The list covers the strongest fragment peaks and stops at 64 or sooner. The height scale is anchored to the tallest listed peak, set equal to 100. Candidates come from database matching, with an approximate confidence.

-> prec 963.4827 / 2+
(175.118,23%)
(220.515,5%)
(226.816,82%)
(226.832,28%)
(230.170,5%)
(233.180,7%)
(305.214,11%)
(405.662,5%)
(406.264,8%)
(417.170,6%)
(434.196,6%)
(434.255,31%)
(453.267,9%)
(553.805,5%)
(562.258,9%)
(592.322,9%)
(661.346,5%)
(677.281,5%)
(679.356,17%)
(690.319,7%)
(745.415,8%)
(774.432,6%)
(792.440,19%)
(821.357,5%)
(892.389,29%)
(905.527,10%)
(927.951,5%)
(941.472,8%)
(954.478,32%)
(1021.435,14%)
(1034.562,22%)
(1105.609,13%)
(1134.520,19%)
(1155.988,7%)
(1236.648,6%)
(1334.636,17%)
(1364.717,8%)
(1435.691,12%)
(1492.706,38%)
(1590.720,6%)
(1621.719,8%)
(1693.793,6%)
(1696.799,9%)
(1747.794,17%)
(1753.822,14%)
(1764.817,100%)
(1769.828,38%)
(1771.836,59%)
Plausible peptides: {"[TMTpro]-EGTSIIEAMQQSGDR": "near certain"}
Formula: C72[13C]7H133N21[15N]2O30S | Backbone bonds with an ion: 12 of 14 | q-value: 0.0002 | Measured neutral mass: 1924.951 Da | Order taken from the database: S12-D14
Identified fragments: 175.118 y1, 305.214 cleaved tag, 406.264 a1, 417.170 y4-NH3, 434.196 y4, 434.255 b1, 562.258 y5, 592.322 b3, 661.346 b4-H2O, 679.356 b4, 690.319 y6, 774.432 b5-H2O, 792.440 b5, 821.357 y7, 892.389 y8, 905.527 b6, 954.478 precursor-H2O^2, 1021.435 y9, 1034.562 b7, 1105.609 b8, 1134.520 y10, 1236.648 b9, 1334.636 y12, 1364.717 b10, 1435.691 y13, 1492.706 y14

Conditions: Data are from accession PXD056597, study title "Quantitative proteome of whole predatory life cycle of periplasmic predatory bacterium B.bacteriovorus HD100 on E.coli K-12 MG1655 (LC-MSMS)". Organism(s): Bdellovibrio bacteriovorus HD100. Recorded for this sample: strain: HD100 and K-12 MG1655; material: cell pellet; genotype: wild type; medium: Ca/HEPES buffer. The digest was prepared with trypsin. The instrument used was Orbitrap Fusion Lumos.